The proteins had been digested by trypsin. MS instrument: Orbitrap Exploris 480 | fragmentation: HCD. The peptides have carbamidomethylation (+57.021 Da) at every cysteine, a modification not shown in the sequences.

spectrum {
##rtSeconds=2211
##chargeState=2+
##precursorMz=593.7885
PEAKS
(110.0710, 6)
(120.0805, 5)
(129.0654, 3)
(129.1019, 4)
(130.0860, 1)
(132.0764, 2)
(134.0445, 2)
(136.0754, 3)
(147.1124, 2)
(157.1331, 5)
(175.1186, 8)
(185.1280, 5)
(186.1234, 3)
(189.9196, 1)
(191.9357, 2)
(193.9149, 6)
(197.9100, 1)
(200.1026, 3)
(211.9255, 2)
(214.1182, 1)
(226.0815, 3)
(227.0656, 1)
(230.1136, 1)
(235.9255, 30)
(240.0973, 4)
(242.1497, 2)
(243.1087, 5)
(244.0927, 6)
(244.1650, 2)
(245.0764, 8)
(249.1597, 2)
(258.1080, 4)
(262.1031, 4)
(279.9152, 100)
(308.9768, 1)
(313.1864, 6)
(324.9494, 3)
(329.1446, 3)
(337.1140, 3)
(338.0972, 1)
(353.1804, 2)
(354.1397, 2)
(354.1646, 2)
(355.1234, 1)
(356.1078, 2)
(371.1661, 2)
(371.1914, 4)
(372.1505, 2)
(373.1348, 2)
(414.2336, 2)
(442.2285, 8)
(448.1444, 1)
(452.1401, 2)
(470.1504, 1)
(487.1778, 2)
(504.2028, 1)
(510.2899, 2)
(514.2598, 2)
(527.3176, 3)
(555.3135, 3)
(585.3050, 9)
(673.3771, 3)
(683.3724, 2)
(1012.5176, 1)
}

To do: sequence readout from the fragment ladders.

Precursor at m/z 593.7885 and 2+, hence neutral mass 1185.562 Da.

y ions in order from the C-terminus, measured from water plus a proton (19.018):
y1 134.0445: +115.0267 = D
y2 262.1031: +128.0586 = Q
y4 504.2028: +242.0997 = a gap consistent with N + Q
Interval from the last y ion to the full peptide (MH+): 682.37 = a stretch of undetermined residues

Beginning at a proton (1.007), read the b ions from the N-terminus:
b2 185.1280: +184.1207 = a gap consistent with A + L/I
b3 313.1864: +128.0584 = Q
b4 442.2285: +129.0421 = E
b5 555.3135: +113.0850 = L/I
b6 683.3724: +128.0589 = Q

The steps fix [gap 184.1207]QELQ[gap 242.0997]QD, where a mass stands for residues that they leave open. Each L may be isoleucine.

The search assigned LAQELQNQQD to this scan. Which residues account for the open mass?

LA accounts for the 184.1207 gap (calc. 184.121).
NQ accounts for the 242.0997 gap (calc. 242.102).
Its calculated mass is 1185.563 Da, and the precursor gives 1185.562.

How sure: confident
Fragment matches: 134.04 (y1), 157.13 (a2), 185.13 (b2), 244.09 (y2-18), 245.08 (y2-17), 262.10 (y2), 313.19 (b3), 372.15 (y3-18), 373.13 (y3-17), 414.23 (a4), 442.23 (b4), 487.18 (y4-17), 504.20 (y4), 527.32 (a5), 555.31 (b5), 683.37 (b6)